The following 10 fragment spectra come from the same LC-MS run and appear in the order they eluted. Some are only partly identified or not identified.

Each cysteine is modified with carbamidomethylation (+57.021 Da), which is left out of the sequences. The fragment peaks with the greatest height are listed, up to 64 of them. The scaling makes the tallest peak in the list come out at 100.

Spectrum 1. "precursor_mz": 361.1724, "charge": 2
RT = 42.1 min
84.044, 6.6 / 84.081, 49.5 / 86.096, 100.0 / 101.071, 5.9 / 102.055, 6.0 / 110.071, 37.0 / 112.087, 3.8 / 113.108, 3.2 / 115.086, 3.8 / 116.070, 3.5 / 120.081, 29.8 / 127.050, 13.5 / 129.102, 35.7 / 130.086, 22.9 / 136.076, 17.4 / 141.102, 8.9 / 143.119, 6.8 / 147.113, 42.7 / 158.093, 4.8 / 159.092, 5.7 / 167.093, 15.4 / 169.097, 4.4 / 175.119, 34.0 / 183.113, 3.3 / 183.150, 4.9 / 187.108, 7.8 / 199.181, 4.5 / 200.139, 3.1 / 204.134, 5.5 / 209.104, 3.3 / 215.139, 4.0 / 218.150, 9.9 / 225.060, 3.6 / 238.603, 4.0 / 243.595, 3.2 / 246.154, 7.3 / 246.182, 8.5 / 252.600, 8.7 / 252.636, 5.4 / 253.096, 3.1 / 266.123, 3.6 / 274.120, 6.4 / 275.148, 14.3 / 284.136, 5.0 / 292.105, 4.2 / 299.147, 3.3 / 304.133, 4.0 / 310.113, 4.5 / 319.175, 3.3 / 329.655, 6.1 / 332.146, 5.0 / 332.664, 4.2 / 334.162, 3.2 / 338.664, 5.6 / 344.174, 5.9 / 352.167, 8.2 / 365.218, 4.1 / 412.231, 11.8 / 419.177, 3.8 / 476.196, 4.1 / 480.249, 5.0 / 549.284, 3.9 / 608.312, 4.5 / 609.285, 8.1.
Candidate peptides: unassigned

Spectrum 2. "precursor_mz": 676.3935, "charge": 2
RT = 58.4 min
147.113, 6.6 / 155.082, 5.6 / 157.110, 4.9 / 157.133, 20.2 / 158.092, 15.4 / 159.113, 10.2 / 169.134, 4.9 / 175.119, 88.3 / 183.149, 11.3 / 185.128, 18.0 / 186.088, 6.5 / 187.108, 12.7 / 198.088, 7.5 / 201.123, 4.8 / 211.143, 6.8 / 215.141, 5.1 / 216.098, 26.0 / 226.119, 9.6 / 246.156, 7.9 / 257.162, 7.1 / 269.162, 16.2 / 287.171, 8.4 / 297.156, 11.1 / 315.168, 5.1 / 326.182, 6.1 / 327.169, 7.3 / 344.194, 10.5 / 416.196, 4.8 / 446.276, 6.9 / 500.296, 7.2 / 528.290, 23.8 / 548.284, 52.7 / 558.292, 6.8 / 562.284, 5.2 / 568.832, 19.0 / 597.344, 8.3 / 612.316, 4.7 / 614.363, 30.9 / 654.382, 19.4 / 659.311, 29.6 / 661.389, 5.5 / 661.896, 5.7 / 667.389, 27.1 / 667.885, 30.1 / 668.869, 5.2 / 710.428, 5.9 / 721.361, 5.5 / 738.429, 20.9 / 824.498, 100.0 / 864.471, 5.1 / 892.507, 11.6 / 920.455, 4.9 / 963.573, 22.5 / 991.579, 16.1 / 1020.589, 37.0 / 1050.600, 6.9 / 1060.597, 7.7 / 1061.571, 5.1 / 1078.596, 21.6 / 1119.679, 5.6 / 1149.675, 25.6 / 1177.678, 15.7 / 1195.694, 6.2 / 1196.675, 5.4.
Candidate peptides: no confident match

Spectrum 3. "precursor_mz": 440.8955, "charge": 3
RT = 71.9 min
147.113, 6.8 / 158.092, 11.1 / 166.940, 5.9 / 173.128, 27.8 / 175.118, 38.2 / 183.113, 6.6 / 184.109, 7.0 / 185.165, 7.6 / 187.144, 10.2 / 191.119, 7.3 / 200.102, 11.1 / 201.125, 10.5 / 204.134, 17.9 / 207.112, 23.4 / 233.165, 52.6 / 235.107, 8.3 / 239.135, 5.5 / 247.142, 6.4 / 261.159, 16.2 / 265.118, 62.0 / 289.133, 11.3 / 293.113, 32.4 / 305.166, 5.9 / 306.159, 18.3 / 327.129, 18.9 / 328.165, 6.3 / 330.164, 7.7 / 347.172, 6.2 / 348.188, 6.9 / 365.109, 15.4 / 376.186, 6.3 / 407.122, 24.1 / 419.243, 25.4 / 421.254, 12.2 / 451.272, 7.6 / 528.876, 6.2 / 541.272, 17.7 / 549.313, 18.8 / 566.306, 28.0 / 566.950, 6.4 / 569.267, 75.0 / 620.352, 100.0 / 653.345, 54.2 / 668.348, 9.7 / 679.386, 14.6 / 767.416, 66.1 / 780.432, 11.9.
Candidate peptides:
  RPADEVSFLMR [0.98]
Precursor mass error: -0.7 ppm; Bonds covered: 6 of 10; Protein's organism: Cupriavidus metallidurans
Fragment matches:
y1-NH3+ 158.092
y1+ 175.118
y2-NH3+ 289.133
y2+ 306.159
y3+ 419.243
a5+ 541.272
y4+ 566.306
b5+ 569.267
y5+ 653.345

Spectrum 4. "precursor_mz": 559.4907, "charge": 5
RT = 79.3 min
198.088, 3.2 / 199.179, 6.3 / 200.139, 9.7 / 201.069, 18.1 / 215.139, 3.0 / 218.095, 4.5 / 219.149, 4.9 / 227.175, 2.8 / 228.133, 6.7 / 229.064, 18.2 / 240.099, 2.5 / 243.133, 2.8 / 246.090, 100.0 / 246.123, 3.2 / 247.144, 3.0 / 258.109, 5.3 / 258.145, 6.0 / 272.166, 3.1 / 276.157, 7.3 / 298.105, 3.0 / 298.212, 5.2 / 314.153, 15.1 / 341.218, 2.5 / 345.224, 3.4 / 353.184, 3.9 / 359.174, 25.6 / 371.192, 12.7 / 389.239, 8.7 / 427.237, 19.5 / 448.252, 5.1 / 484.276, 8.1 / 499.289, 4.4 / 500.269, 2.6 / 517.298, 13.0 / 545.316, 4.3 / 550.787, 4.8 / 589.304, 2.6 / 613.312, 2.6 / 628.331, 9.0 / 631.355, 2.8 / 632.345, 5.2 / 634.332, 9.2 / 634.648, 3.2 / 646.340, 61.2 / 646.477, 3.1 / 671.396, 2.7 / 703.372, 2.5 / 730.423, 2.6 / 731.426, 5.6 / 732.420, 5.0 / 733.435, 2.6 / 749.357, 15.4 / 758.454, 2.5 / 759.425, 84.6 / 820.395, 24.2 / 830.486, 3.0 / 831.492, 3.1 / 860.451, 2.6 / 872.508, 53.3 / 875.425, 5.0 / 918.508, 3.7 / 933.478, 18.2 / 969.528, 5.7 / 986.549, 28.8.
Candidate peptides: unknown
Some peaks fit a peptide that may have been co-isolated: MNIIEQIEK/2 at m/z 559.30, with b2+ 246.090, y2+ 276.157, b3+ 359.174, y3+ 389.239, y4+ 517.298, y5+ 646.340, y6+ 759.425, y7+ 872.508, y8+ 986.549

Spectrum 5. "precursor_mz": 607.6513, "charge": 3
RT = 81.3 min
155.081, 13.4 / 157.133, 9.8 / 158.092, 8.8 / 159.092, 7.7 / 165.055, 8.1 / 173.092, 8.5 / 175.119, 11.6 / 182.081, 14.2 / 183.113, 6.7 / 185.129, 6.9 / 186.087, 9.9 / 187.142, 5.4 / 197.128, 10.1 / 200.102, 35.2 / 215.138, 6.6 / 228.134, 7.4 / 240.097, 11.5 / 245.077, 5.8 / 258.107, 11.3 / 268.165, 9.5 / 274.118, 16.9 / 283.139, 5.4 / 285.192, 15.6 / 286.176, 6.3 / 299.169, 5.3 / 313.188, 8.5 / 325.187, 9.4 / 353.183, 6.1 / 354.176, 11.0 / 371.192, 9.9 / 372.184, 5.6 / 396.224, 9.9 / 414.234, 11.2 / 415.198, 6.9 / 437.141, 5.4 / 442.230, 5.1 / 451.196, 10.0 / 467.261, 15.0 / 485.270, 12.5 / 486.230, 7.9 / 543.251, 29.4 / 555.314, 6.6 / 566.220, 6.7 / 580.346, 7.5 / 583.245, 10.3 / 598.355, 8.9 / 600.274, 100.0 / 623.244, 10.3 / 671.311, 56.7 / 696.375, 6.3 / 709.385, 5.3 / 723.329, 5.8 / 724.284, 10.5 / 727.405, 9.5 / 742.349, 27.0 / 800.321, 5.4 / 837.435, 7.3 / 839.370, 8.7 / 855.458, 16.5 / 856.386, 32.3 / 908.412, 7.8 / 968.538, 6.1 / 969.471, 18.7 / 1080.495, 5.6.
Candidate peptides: not identified

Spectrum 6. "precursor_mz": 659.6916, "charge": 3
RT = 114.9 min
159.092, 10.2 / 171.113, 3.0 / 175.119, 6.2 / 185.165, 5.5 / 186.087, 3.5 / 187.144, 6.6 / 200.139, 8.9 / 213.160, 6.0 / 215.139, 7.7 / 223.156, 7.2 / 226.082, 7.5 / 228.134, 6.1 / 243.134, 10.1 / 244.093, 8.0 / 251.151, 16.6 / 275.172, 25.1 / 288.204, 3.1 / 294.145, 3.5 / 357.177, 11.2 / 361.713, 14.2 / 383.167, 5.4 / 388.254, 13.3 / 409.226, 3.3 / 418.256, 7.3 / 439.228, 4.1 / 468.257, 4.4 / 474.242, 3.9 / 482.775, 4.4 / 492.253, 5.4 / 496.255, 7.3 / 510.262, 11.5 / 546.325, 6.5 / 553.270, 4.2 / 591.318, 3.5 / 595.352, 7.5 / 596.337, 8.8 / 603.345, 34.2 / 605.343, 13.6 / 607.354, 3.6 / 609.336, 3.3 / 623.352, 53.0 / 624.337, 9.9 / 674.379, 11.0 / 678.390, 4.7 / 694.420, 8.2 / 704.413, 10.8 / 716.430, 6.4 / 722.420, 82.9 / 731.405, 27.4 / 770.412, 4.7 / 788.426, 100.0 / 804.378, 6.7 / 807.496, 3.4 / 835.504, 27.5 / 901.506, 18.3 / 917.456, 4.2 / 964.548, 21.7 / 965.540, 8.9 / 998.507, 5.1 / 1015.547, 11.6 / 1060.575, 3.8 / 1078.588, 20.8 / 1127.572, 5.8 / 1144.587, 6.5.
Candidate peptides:
  KVHIEPGWENALESVLR [0.70]
Fragment matches:
imm. W 159.092
y1+ 175.119
y2+ 288.204
y5+ 603.345
b5+ 607.354
b6+ 704.413
y6+ 716.430
y8+ 901.506
Further peaks fit a co-eluting peptide: HLGTTIVIENLGGAGGTIGAK/3 at m/z 660.37, with b2+ 251.151, y3+ 275.172, y4+ 388.254, y6+ 546.325, b6+ 623.352, y8+ 674.379, b7+ 722.420, y9+ 731.405, y10+ 788.426, b8+ 835.504, b9+ 964.548, y12+ 1015.547, b10+ 1078.588

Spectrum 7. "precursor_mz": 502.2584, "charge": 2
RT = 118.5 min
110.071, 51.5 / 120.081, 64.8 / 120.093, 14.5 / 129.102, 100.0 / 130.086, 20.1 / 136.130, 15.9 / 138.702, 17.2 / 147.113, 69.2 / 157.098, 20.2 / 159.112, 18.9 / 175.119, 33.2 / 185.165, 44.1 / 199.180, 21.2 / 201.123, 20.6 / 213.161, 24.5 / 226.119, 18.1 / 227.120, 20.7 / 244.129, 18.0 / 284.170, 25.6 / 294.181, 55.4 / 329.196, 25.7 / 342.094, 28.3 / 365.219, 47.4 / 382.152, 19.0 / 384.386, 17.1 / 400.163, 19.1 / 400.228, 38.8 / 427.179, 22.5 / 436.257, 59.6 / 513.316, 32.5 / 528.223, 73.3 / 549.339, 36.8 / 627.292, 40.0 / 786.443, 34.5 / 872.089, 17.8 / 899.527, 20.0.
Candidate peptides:
  (-17.03)-QDDLLAAFK [0.99]
Precursor mass error: +0.0 ppm; Bonds covered: 6 of 8; Protein's organism: Cupriavidus metallidurans
Fragment matches:
imm. F 120.081
y1-H2O+ 129.102
y1-NH3+ 130.086
y1+ 147.113
y2+ 294.181
b3+ 342.094
y3+ 365.219
y4+ 436.257
y5+ 549.339

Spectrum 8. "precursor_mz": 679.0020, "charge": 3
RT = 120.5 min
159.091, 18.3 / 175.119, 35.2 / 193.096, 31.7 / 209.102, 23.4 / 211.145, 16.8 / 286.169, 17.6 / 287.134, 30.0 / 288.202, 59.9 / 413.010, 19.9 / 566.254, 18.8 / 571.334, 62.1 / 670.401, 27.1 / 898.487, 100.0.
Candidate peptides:
  SAQAFQSMTGQPMVPLWR [0.90]
Precursor mass error: +1.3 ppm; Bonds covered: 5 of 17; Protein's organism: Cupriavidus metallidurans
Fragment matches:
imm. W 159.091
y1+ 175.119
int. PL 211.145
y4++ 286.169
b3+ 287.134
y4+ 571.334
y5+ 670.401
y7+ 898.487

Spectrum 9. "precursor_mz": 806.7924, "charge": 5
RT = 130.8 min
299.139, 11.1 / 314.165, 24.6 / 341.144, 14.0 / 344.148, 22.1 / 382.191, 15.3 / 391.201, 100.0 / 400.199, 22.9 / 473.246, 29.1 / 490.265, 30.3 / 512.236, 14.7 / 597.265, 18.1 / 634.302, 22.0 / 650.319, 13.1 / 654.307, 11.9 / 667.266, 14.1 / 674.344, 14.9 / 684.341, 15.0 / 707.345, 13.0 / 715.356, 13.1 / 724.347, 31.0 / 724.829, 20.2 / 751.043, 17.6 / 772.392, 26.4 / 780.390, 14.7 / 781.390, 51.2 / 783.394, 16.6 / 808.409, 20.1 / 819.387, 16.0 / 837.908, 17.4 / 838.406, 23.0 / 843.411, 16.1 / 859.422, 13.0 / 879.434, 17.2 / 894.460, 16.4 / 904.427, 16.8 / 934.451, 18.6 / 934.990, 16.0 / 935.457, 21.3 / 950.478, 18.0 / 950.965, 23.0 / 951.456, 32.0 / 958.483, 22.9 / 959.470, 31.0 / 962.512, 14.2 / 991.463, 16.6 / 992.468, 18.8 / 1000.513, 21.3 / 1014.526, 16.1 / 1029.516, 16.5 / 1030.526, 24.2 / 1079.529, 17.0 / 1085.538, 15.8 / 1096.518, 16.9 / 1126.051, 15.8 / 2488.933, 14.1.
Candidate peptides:
  YVHWQGFRPQLFDLLNDPNEIHDLGEDPGHESVR [0.90]
Precursor mass error: +1.5 ppm; Bonds covered: 10 of 33; Protein's organism: Cupriavidus metallidurans
Fragment matches:
y5++ 314.165
int. PNE 341.144
b3-H2O+ 382.191
y7++ 391.201
b3+ 400.199
y4+ 490.265
y17+++ 634.302
b10++ 650.319
y6+ 684.341
b12++ 780.390
y7+ 781.390
b13++ 837.908
b13++ M+1 838.406
b14++ 894.460

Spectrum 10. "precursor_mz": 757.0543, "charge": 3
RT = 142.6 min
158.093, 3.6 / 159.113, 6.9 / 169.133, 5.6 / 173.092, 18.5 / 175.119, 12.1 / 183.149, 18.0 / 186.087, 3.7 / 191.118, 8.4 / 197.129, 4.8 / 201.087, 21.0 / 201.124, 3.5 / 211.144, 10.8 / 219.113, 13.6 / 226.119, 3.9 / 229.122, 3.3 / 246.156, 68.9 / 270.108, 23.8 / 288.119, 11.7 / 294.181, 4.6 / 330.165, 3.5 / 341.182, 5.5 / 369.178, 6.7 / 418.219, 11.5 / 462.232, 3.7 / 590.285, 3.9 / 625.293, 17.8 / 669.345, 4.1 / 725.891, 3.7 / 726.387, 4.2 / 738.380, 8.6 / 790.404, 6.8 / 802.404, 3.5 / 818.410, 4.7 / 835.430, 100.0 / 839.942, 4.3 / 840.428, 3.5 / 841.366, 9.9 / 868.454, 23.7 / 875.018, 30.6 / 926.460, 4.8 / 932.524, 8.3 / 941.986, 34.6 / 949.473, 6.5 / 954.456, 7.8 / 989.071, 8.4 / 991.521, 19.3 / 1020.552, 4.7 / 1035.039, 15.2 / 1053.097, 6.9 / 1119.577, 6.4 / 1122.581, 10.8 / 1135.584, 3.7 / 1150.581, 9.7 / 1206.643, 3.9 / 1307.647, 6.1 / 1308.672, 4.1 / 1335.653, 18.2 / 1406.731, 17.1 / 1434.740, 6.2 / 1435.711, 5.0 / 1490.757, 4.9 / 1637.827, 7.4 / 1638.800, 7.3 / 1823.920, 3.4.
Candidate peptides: unknown

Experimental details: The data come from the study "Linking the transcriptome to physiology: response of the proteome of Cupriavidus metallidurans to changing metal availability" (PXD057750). Organism of origin: Cupriavidus metallidurans CH34. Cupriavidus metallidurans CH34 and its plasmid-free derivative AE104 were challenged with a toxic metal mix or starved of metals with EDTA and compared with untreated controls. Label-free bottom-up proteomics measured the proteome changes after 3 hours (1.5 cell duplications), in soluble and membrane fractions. The sample: medium: Tris-buffered mineral salt medium with sodium gluconate. Protein digestion was performed with trypsin. The fragmentation method was HCD, and the measurements were made on Orbitrap Exploris 480.